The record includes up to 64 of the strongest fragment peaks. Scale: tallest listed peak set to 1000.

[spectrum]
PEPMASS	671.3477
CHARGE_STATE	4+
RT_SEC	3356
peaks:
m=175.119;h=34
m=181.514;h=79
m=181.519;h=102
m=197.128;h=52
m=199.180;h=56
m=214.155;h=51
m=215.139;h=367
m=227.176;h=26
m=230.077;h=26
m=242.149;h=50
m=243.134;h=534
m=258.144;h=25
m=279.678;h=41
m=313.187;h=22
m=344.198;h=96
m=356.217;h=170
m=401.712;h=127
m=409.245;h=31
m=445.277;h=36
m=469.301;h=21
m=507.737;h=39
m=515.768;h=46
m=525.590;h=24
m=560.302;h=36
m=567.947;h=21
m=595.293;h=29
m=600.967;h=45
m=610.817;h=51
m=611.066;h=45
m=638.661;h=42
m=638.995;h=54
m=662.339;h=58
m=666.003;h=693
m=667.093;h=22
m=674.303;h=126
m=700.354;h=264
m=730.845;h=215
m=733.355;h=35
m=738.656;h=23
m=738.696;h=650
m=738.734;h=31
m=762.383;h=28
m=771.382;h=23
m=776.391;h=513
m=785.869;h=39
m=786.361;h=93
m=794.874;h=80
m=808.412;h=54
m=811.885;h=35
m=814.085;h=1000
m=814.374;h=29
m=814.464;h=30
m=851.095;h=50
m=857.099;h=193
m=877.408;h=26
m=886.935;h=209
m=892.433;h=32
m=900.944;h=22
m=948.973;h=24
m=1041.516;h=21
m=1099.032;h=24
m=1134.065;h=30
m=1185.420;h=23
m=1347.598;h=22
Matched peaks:
m/z 175.119: y(1)
m/z 279.678: y(4)++
m/z 344.198: y(5)++
m/z 401.712: y(6)++
m/z 515.768: y(8)++
m/z 900.944: y(14)++
m/z 600.967: y(14)+++
m/z 638.661: y(15)+++
m/z 662.339: y(16)+++
m/z 700.354: y(17)+++
m/z 738.696: y(18)+++
m/z 776.391: y(19)+++
m/z 814.085: y(20)+++
m/z 610.817: y(20)++++
m/z 857.099: y(21)+++
m/z 243.134: b(2)
m/z 356.217: b(3)
m/z 469.301: b(4)
m/z 892.433: y(14)-NH3++
m/z 948.973: y(15)-NH3++
m/z 1041.516: y(17)-NH3++
m/z 1099.032: y(18)-NH3++
m/z 215.139: a(2)
m/z 667.093: precursor-NH3++++
m/z 199.180: internal-LL-CO
m/z 227.176: internal-LL
m/z 230.077: internal-DN
m/z 611.066: y(20)++++ isotope
m/z 638.995: y(15)+++ isotope
Suggested sequence: LELLDNALQVREEELDDENRLR
Chance of being right: 99%
Competing matches: -
Backbone bonds with an ion: 13 of 21; Measured neutral mass: 2681.362 Da
Probable co-eluting peptide: QLALQLGFEHDAMDAVQK (3+, m/z 672.01): b(2) 242.149, b(3) 313.187, y(4) 445.277, y(5) 560.302, y(7) 762.383, y(8) 877.408, y(12) 1347.598

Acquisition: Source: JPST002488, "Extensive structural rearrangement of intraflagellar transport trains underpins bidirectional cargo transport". The biological source of the sample is Chlamydomonas reinhardtii. Peptides were generated by digestion with trypsin. MS/MS acquired on Orbitrap Eclipse.